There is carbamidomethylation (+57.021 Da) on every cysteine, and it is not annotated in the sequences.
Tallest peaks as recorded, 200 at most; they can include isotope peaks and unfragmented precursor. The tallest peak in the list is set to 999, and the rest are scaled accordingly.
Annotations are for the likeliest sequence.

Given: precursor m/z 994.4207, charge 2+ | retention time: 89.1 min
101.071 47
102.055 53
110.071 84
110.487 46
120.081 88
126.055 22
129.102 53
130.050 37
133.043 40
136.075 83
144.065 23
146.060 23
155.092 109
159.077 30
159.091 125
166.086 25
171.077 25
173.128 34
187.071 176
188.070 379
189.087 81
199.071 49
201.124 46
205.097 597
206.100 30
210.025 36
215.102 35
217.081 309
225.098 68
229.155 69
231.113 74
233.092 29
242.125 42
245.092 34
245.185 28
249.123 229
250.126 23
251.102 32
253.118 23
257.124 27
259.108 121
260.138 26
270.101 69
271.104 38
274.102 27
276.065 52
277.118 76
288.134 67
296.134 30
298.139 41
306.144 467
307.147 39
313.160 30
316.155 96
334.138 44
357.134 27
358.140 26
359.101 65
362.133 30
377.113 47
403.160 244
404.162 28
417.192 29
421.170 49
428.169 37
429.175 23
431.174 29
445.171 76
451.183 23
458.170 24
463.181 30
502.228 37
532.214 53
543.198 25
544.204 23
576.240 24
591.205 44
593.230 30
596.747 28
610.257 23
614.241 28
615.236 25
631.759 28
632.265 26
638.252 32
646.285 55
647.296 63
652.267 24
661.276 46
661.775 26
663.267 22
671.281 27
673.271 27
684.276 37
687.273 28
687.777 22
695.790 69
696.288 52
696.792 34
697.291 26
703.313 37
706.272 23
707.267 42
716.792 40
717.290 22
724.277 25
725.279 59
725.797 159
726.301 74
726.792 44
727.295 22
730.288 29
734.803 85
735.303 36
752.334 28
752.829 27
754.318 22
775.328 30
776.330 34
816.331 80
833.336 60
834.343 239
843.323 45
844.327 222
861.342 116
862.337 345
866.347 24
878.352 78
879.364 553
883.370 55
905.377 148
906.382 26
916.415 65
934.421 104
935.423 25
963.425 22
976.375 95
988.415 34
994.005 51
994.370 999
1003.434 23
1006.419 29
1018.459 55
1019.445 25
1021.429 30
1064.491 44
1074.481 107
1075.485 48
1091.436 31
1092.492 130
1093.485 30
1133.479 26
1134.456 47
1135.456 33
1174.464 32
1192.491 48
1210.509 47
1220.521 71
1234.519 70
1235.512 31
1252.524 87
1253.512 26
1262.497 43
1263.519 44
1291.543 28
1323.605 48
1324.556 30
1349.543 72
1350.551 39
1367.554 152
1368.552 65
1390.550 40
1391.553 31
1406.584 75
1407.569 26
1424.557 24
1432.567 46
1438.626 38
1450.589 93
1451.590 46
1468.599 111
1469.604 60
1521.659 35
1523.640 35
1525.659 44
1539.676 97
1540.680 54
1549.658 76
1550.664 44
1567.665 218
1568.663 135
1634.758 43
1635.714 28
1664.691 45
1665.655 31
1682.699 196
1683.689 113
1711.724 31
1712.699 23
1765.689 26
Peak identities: 205.097 [y1 +W] | 306.144 [y2 +T] | 421.170 [y3 +D] | 1210.509 [y10] | 1323.605 [y11 +L] | 1438.626 [y12 +D] | 1525.659 [y13 +S] | 1711.724 [y15 +GE] | 277.118 [b2 +EF] | 334.138 [b3 +G] | 463.181 [b4 +E] | 934.421 [b8] | 1092.492 [b10 +SA] | 1252.524 [b11 +C] | 1367.554 [b12 +D] | 684.276 [b12^2+] | 1468.599 [b13 +T] | 734.803 [b13^2+] | 1567.665 [b14 +V] | 1682.699 [b15 +D] | 288.134 [y2-18] | 403.160 [y3-18] | 502.228 [y4-18] | 1192.491 [y10-18] | 754.318 [y13-18^2+] | 259.108 [b2-18] | 445.171 [b4-18] | 916.415 [b8-18] | 1003.434 [b9-18] | 1074.481 [b10-18] | 1234.519 [b11-18] | 1349.543 [b12-18] | 1450.589 [b13-18] | 725.797 [b13-18^2+] | 1549.658 [b14-18] | 775.328 [b14-18^2+] | 1664.691 [b15-18] | 1665.655 [b15-17] | 833.336 [b15-17^2+] | 883.370 [b16-18^2+] | 102.055 [a1] | 249.123 [a2] | 1539.676 [a14] | 159.077 [int SA] | 173.128 [int TV-28] | 187.071 [int GE] | 189.087 [int ES-28] | 199.071 [int ES-18] | 201.124 [int TV] | 215.102 [int VD] | 217.081 [int ES] | 274.102 [int GES] | 276.065 [int CD] | 359.101 [int CDT-18] | 377.113 [int CDT] | 431.174 [int DTVD] | 120.081 [imm(F)] | 133.043 [imm(C(cam))] | 159.091 [imm(W)] | 206.100 [y1 isotope] | 250.126 [a2 isotope] | 307.147 [y2 isotope] | 404.162 [y3-18 isotope] | 726.301 [b13-18^2+ isotope] | 735.303 [b13^2+ isotope] | 935.423 [b8 isotope] | 1075.485 [b10-18 isotope] | 1235.512 [b11-18 isotope] | 1350.551 [b12-18 isotope] | 1368.552 [b12 isotope] | 1451.590 [b13-18 isotope] | 1469.604 [b13 isotope] | 1540.680 [a14 isotope] | 1550.664 [b14-18 isotope] | 1568.663 [b14 isotope] | 1683.689 [b15 isotope]
Candidates, best first:
* EFGESDLRSACDTVDTW [0.99]
Modifications: only the fixed ones | Molecular formula: C83H122N22O33S | Theoretical neutral mass: 1986.8265 Da | Precursor error: +0.2 ppm | Explained intensity: 47% | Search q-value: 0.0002 | Protein: Cytoplasmic dynein 1 heavy chain 1 (DYNC1H1, Q14204) | Taxon: Homo sapiens

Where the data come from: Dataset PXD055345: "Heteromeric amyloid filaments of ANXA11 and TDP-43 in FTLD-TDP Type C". Material from Homo sapiens was analysed. Conditions of this sample: material: prefrontal cortex, sarkosyl-insoluble filament extract; clinical group: FTLD-TDP type C; extract: sarkosyl-insoluble, chymotrypsin digest; fraction: 2. Proteolytic enzyme: chymotrypsin. Mass spectrometer Q Exactive Plus, fragmentation HCD.